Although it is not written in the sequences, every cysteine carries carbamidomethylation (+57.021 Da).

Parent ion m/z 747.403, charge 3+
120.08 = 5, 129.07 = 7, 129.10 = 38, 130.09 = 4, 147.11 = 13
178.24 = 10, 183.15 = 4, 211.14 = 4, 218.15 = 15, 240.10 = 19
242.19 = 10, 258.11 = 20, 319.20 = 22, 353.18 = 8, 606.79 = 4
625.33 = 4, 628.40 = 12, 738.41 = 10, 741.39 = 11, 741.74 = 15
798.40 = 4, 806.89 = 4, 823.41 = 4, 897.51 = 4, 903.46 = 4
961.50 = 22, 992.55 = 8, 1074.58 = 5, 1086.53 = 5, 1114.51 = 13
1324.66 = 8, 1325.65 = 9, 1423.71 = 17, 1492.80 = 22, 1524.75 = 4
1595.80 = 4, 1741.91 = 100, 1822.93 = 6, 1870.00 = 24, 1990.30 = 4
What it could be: {"EQLKPLWDREWMPIVTAK": "99%"}
Mods: none
Chemical formula: C104H162N26O27S
Explained intensity: 71%
Bond coverage: 9 of 17
Source protein: Programmed cell death 6-interacting protein (LOC113493341, A0A7E5VFQ6)
Protein positions: 245-262
Precursor neutral mass: 2239.187 Da
Residues the ladder does not order: E1-Q2, P5-W11, P13-I14
Peak identities: y1 at 147.11; y2 at 218.15; y3 at 319.20; y6 at 628.40; y14 at 1741.91; y15 at 1870.00; b2 at 258.11; b11^2 at 741.39; b12^2 at 806.89; b14 at 1822.93; b15^2 at 961.50; y1-H2O at 129.10; y1-NH3 at 130.09; b2-H2O at 240.10; b3-H2O at 353.18; b12-NH3^2 at 798.40; b14-NH3^2 at 903.46; parent-NH3^3 at 741.74; internal PL-CO at 183.15; internal PL at 211.14; internal LK at 242.19

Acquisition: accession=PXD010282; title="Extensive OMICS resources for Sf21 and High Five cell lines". Organisms in this study: Spodoptera frugiperda and Trichoplusia ni. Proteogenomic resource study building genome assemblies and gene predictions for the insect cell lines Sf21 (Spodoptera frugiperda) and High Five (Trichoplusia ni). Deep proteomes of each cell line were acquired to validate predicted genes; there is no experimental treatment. Conditions of this sample: strain: High Five; material: cells; extract: tryptic peptides, high pH reversed-phase prefractionated; method: MaxQuant Andromeda peak list, HCD FTMS. enzyme=trypsin. Multiply charged fragments may be listed at their singly charged m/z, since the data were charge-deconvoluted.